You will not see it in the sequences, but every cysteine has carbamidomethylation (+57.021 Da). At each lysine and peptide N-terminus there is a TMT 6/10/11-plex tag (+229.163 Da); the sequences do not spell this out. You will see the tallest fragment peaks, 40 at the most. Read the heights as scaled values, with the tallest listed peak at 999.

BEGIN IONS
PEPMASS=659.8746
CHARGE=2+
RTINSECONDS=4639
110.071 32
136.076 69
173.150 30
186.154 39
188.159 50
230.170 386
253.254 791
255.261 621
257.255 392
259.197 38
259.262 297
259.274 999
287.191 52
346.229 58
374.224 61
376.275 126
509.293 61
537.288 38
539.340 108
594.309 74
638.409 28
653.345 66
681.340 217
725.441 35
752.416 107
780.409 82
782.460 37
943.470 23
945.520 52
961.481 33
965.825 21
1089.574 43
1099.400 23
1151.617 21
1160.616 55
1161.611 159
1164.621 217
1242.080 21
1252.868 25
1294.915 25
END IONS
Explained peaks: 136.08 imm Y, 230.17 cleaved tag, 259.20 a1, 287.19 b1, 346.23 a2, 374.22 b2, 376.28 y1, 509.29 a3, 537.29 b3, 539.34 y2, 594.31 b4, 638.41 y3, 653.35 a5, 681.34 b5, 725.44 y4, 752.42 a6, 780.41 b6, 782.46 y5, 943.47 b7, 945.52 y6
Peptide matches:
- GSYGSVYK 99%
Elemental formula: C55[13C]8H97N11[15N]2O17 | Calculated mass: 1317.7334 Da | Intensity explained: 31% | Bonds covered: 7 of 7 | Source protein: non-specific serine/threonine protein kinase (MGAL_10B033857, A0A8B6EM96) | Residues: 45-52 | Organism: Mytilus galloprovincialis | Observed mass: 1317.735 Da

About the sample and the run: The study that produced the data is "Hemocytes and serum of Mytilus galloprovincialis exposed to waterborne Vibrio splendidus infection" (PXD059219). Source species: Mytilus galloprovincialis. The sample: run type: fraction series; material: hemocytes; tmt mix: 5 control and 5 Vibrio splendidus infected pools; fraction: high pH fraction 5. Digestion: trypsin. Tandem mass spectra were obtained on LTQ Orbitrap Elite.